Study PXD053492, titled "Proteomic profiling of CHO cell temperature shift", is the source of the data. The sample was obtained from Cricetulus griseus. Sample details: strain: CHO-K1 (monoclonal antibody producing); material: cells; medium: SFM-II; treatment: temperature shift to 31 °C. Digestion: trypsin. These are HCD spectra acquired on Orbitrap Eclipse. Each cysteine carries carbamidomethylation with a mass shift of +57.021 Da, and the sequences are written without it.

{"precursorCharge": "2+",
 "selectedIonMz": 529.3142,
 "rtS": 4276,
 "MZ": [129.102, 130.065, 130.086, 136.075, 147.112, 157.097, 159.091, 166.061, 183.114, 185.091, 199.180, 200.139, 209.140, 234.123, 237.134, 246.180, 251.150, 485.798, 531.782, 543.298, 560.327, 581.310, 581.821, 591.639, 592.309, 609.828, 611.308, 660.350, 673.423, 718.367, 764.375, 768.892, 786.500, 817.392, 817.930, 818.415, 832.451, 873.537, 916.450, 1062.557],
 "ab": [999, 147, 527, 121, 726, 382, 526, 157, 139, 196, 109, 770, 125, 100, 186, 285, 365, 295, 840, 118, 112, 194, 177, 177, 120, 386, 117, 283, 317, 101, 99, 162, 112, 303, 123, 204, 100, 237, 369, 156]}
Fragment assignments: 147.11 y1 +K | 246.18 y2 +V | 673.42 y6 | 786.50 y7 +L | 873.54 y8 +S | 485.80 y9^2 +P | 185.09 b2 +SP | 129.10 y1-H2O | 130.09 y1-NH3 | 157.10 a2
What it could be:
  SPSLLQSVVK - near certain
Mods: none
Molecular formula: C47H84N12O15
Monoisotopic mass: 1056.6179 Da
Precursor error: -3.8 ppm
Intensity explained: 37%
Backbone bonds with an ion: 6 of 9
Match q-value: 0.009